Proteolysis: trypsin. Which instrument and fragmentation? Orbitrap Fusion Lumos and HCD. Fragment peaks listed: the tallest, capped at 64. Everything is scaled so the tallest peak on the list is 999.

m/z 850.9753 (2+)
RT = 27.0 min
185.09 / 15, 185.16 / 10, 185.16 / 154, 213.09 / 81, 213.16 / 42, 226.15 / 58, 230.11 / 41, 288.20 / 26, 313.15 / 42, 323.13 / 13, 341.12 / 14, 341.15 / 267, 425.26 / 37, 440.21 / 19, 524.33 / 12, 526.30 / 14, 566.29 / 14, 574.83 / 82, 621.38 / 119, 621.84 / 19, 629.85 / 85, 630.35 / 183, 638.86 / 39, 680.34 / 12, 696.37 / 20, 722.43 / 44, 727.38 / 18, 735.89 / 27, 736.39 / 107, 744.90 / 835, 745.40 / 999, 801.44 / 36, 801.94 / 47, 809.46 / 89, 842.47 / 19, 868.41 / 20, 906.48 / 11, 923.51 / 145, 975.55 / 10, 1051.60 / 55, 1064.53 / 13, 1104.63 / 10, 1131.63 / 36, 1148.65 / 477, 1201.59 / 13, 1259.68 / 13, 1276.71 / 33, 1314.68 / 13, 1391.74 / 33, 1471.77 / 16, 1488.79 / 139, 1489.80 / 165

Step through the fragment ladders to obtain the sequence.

Precursor m/z 850.9753 at 2+ works out to 1699.936 Da neutral mass.

The y ladder begins at 19.018 (water plus a proton) and is read from the C-terminus:
y2 288.20: +269.18 = a mass that would fit L/I + R
y3 425.26: +137.06 = H
y4 524.33: +99.07 = V
y5 621.38: +97.05 = P
y6 722.43: +101.05 = T
y7 809.46: +87.03 = S
y8 923.51: +114.05 = N
y9 1051.60: +128.09 = K
y10 1148.65: +97.05 = P
y12 1391.74: +243.09 = a mass that would fit D + Q, or E + N, or G + W
y13 1488.79: +97.05 = P
MH+ - last y ion: 212.15 = a mass that would fit L/I + V

What the steps support is <212.15>P<243.09>PKNSTPVH<269.18>; they leave the rest open.

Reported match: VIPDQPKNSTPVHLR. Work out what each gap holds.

Gap 212.15 -> VI (212.152)
Gap 243.09 -> DQ (243.086)
Gap 269.18 -> LR (269.185)
Total: 1699.937 Da calculated, 1699.936 Da from the precursor.

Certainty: very strong
Fragment ions: y13²⁺ iso1 = 745.40, y13²⁺ = 744.90, y10 = 1148.65, int PDQ = 341.15, y11-NH3²⁺ = 630.35, y13 iso1 = 1489.80, a2 = 185.16, y8 = 923.51, y13 = 1488.79, y5 = 621.38, y13-NH3²⁺ = 736.39, y7 = 809.46, y10²⁺ = 574.83, int PD = 213.09, int PK = 226.15, y9 = 1051.60, y14²⁺ iso1 = 801.94, y6 = 722.43, b2 = 213.16, y3 = 425.26, y10-NH3 = 1131.63, y14²⁺ = 801.44, y12 = 1391.74, y13-H2O²⁺ = 735.89, y2 = 288.20, y12²⁺ = 696.37, prec-NH3²⁺ = 842.47, y13-NH3 = 1471.77, int PD-CO = 185.09, y9²⁺ = 526.30, int PDQPK = 566.29, y4 = 524.33, int PDQPKN = 680.34, y8-NH3 = 906.48